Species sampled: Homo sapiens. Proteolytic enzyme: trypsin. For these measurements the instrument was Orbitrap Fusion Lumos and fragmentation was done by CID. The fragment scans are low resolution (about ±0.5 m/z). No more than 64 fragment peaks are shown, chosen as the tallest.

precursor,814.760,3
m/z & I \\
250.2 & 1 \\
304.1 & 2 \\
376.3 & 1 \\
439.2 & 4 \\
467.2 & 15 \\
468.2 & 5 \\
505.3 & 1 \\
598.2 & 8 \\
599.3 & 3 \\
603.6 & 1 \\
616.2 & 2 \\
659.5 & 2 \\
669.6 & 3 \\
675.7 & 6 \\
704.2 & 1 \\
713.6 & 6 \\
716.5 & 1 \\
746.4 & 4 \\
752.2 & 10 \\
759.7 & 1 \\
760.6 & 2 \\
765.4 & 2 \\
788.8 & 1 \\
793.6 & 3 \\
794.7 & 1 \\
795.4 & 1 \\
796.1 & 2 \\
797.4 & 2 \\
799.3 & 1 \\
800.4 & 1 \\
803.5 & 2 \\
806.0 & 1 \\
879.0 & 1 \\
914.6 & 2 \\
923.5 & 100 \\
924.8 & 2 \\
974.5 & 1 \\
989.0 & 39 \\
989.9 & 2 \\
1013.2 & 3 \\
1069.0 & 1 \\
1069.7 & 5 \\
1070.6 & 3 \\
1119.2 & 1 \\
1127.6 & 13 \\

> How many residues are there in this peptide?
17 residues in total.

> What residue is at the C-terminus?
Residue: lysine (K).

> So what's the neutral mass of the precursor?
2441.258 Da, i.e. (m/z − 1.00728) × 3.

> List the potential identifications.
(+42.01)-M(+15.99)NYMPGTASLIEDIDK(+229.16)K(+229.16) (confidence 99%)

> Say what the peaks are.
304.1: b2, 439.2: a3, 467.2: b3, 468.2: b3 iso1, 598.2: b4, 599.3: b4 iso1, 752.2: b6 or y16^3, 923.5: y13^2, 989.0: y14^2, 1127.6: y16^2

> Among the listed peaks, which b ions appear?
b2, b3 and b4.

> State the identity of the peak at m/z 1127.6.
The annotation at m/z 1127.6 is y16^2, which stands for the last 16 residues (NYMPGTASLIEDIDKK), charge 2+.

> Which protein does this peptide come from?
U6 snRNA-associated Sm-like protein LSm1 (LSM1, O15116), residues 1 to 17.